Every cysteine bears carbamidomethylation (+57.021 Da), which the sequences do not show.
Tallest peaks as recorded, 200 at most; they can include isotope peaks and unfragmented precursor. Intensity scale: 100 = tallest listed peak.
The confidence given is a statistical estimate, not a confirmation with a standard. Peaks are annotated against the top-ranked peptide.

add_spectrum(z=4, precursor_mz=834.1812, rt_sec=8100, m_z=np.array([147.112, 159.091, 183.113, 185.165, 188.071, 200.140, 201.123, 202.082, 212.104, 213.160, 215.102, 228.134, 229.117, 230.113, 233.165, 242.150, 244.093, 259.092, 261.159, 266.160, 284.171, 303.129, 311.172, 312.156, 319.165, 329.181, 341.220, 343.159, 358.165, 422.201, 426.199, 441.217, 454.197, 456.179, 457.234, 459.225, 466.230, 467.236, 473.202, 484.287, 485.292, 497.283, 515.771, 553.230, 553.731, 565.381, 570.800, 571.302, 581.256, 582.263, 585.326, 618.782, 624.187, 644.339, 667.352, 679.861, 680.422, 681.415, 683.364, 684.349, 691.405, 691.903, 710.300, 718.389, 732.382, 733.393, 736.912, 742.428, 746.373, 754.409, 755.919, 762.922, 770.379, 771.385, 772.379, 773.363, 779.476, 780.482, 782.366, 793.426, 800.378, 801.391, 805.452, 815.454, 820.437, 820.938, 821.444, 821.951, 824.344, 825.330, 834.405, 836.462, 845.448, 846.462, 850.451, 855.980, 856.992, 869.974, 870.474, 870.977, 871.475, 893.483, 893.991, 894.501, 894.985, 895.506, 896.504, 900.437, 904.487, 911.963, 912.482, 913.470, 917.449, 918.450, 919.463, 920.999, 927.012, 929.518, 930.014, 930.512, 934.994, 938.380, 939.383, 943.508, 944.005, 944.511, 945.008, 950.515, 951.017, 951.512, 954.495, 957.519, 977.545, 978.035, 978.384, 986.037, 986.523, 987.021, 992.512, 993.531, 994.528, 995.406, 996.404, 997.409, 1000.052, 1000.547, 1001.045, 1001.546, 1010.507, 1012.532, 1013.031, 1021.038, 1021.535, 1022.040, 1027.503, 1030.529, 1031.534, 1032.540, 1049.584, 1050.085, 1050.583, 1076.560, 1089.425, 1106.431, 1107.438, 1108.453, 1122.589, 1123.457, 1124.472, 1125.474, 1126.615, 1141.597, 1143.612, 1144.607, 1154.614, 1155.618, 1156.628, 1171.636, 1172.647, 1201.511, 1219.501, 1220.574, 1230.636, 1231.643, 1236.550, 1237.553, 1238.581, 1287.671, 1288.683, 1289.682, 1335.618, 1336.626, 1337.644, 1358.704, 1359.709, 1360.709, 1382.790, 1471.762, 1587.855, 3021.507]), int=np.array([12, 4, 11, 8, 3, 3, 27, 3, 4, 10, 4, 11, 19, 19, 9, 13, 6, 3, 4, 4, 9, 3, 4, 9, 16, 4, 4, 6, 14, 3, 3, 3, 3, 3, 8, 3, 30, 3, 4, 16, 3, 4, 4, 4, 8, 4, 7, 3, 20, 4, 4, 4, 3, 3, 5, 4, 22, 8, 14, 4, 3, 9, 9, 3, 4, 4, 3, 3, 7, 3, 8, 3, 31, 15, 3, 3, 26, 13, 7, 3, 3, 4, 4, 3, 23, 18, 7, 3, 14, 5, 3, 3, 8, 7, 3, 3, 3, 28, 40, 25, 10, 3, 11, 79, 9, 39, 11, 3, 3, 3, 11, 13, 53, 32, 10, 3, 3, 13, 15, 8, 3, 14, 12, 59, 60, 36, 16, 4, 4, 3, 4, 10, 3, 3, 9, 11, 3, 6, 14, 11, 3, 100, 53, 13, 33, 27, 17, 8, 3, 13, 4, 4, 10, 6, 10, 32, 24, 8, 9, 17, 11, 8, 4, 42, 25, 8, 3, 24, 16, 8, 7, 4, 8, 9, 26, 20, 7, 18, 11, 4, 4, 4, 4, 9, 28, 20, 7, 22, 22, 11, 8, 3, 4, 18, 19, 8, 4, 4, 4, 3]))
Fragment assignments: [(147.112, "y1+"), (319.165, "y3+"), (466.230, "y4+"), (581.256, "y5+"), (710.300, "y6+"), (824.344, "y7+"), (938.380, "y8+"), (995.406, "y9+"), (1123.457, "y10+"), (1236.550, "y11+"), (618.782, "y11++"), (1335.618, "y12+"), (215.102, "b2+"), (484.287, "b4+"), (779.476, "b7+"), (894.501, "b8+"), (1154.614, "b10+"), (691.405, "b12++"), (755.919, "b13++"), (820.437, "b14++"), (869.974, "b15++"), (943.508, "b16++"), (1000.052, "b17++"), (1049.584, "b18++"), (978.384, "y9-NH3+"), (1106.431, "y10-NH3+"), (553.230, "y10-H2O++"), (553.731, "y10-NH3++"), (934.994, "b16-NH3++"), (185.165, "int. IV-CO"), (213.160, "int. IV"), (233.165, "int. FI-CO"), (242.150, "int. LQ"), (244.093, "int. NE"), (259.092, "int. EE"), (261.159, "int. FI"), (312.156, "int. VDP"), (341.220, "int. VLQ"), (746.373, "int. PYKVEE"), (467.236, "y4+ iso1"), (485.292, "b4+ iso1"), (582.263, "y5+ iso1"), (780.482, "b7+ iso1"), (820.938, "b14++ iso1"), (821.444, "b14++ iso2"), (821.951, "b14++ iso3"), (870.474, "b15++ iso1"), (870.977, "b15++ iso2"), (871.475, "b15++ iso3"), (895.506, "b8+ iso1"), (896.504, "b8+ iso2"), (939.383, "y8+ iso1"), (944.005, "b16++ iso1"), (944.511, "b16++ iso2"), (945.008, "b16++ iso3"), (996.404, "y9+ iso1"), (997.409, "y9+ iso2"), (1000.547, "b17++ iso1"), (1001.045, "b17++ iso2"), (1001.546, "b17++ iso3"), (1050.085, "b18++ iso1"), (1050.583, "b18++ iso2"), (1107.438, "y10-NH3+ iso1"), (1155.618, "b10+ iso1"), (1156.628, "b10+ iso2"), (1237.553, "y11+ iso1"), (1336.626, "y12+ iso1")]
First choice: VDLRPVVDPYKVEEVFIVLQGNNEDFGDK
Probability correct: 0.99
Molecular formula: C151H233N37O48 | Intensity explained: 54% | Cleavages seen: 21 of 28
Probable co-eluting peptide: EVTQQDVLNIAGSLLFSGENVHK, 3+, precursor 833.43. Ions: b2+ 229.117, y2+ 284.171, y4+ 497.283, y7+ 770.379, b7+ 800.378, y8+ 917.449, b9+ 1027.503, y9+ 1030.529, y10+ 1143.612, y12+ 1287.671, y13+ 1358.704

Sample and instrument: Recorded for this sample: organism: Bdellovibrio bacteriovorus; material: cells; extract: whole cell extract; method: Q Exactive, HCD, 120 min gradient. Enzyme used for proteolysis: trypsin. Ions fragmented via HCD.